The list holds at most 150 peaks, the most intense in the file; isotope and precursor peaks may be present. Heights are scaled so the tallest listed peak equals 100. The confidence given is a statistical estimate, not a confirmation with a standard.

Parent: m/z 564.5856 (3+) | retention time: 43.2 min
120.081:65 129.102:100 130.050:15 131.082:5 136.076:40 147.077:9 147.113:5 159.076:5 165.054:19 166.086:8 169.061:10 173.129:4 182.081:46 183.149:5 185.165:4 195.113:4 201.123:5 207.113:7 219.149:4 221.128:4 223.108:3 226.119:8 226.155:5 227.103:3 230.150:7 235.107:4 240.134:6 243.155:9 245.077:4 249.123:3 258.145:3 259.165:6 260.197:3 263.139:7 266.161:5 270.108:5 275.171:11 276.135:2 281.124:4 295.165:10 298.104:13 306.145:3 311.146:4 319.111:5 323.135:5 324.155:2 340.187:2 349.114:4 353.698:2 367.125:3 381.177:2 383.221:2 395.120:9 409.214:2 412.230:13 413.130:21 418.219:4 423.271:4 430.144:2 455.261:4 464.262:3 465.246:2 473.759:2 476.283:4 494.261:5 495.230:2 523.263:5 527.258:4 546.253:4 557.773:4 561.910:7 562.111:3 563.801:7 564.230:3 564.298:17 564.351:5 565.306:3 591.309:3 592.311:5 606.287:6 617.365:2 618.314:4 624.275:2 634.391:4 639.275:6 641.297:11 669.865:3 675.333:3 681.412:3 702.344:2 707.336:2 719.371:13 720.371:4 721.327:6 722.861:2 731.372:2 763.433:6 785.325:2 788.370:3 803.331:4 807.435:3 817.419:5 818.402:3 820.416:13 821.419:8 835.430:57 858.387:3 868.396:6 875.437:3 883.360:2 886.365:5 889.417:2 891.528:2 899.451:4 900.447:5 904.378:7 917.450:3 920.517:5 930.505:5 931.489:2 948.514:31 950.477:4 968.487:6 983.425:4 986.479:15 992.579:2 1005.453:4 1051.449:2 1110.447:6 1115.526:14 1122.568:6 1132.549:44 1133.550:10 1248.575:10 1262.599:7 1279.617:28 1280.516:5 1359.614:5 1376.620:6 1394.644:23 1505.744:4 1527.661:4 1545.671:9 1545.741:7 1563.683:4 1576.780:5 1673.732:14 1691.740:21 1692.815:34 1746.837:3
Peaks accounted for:
  120.081 imm F
  1132.549 y9
  1279.617 y10
  1394.644 y11
  413.130 b4
  1691.740 prec
  130.050 y1-NH3
  1115.526 y9-NH3
  298.104 b3
  412.230 y3
  275.171 y2
  641.297 y5
  1133.550 y9 isotope
  169.061 b2
  147.077 y1
  1545.671 b13
  395.120 b4-H2O
  904.378 b8
  1262.599 y10-NH3
  1280.516 b11
  270.108 a3
  523.263 y8++
  886.365 b8-H2O
  527.258 y4
  557.773 y9-H2O++
  1527.661 b13-H2O
  803.331 b7
  1563.683 y13-NH3
  258.145 y2-NH3
  788.370 y6
  624.275 y5-NH3
  1051.449 b9
  495.230 int(NDHK)
  785.325 b7-H2O
  889.417 y7
Proposed peptide: [Gln->pyro-Glu]-QGEDFSRTFNDHKQ - confident, 99%
PTMs: cyclisation to pyroglutamate on the N-terminus | Formula: C72H102N22O26 | Mass error: +0.8 ppm | Share of listed intensity explained: 32% | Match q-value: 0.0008 | Neutral mass: 1690.735 Da
Probably mixed in: KTPQGPPEIY/2 at m/z 565.30, with y1 182.081, b2 230.150, y2 295.165, b4 455.261, y5 618.314, y6 675.333, b8 835.430, y8 900.447, b9 948.514

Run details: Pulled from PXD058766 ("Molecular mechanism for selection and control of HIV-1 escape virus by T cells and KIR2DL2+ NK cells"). Organisms in this study: Homo sapiens and Human immunodeficiency virus 1. The sample: strain: CD4.221-C*12:02; material: B lymphoblastoid cells; treatment: HIV-1 NL4-3 PolV472A infection; genotype: virus Pol V472A mutant; time: 3 days post infection; extract: HLA class I peptides (W6/32 immunoprecipitation); fraction: odd fraction pool. Protease: none. The instrument in this experiment was Q Exactive HF.